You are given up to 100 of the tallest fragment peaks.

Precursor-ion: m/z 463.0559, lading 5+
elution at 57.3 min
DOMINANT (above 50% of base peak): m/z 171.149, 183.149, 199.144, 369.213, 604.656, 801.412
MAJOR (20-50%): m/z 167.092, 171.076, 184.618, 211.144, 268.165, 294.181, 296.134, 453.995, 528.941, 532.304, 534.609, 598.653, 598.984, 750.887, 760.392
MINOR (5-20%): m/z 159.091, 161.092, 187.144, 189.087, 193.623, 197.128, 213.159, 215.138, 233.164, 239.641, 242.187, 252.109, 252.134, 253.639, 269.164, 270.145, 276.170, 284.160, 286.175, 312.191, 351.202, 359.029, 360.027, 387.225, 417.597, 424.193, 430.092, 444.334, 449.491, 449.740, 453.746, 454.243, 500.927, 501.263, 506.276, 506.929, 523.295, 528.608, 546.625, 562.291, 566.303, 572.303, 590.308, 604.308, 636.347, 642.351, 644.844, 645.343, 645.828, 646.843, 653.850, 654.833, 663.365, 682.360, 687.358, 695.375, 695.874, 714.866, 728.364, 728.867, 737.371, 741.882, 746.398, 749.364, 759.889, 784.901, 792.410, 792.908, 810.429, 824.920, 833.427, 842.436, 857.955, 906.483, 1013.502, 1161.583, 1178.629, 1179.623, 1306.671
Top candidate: VVSTLPITH[Carbamidomethyl]QDWLRGKEFK
Est. probability: 70%
Could also be: anything else (confidence 30%)
Peak assignments: 294.181 = y(2); 532.304 = y(8)^2; 1178.629 = y(9); 653.850 = y(10)^2; 750.887 = y(11)^2; 500.927 = y(11)^3; 801.412 = y(12)^2; 534.609 = y(12)^3; 857.955 = y(13)^2; 572.303 = y(13)^3; 906.483 = y(14)^2; 604.656 = y(14)^3; 642.351 = y(15)^3; 199.144 = b(2); 286.175 = b(3); 387.225 = b(4); 276.170 = y(2)-H2O; 523.295 = y(8)-H2O^2; 644.844 = y(10)-H2O^2; 741.882 = y(11)-H2O^2; 792.410 = y(12)-H2O^2; 268.165 = b(3)-H2O; 369.213 = b(4)-H2O; 171.149 = a(2); 161.092 = int(ST-CO); 171.076 = int(ST-H2O); 183.149 = int(LP-CO); 187.144 = int(TL-CO); 189.087 = int(ST); 197.128 = int(TL-H2O); 211.144 = int(LP); 215.138 = int(TL); 296.134 = int(TH[Carbamidomethyl]); 312.191 = int(TLP); 424.193 = int(TH[Carbamidomethyl]Q); 159.091 = immonium W; 501.263 = y(11)^3 isotope; 792.908 = y(12)-H2O^2 isotope; 1179.623 = y(9) isotope

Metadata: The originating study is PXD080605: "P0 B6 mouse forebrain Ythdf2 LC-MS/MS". The material is from Mus musculus. The sample: strain: C57BL/6; material: forebrain; time: postnatal day 0; genotype: Mettl14 conditional knockout (Nestin-Cre); treatment: Ythdf2 antibody pull-down; extract: co-immunoprecipitation, in-gel digest. The digest was prepared with trypsin. These are HCD spectra acquired on Q Exactive Plus.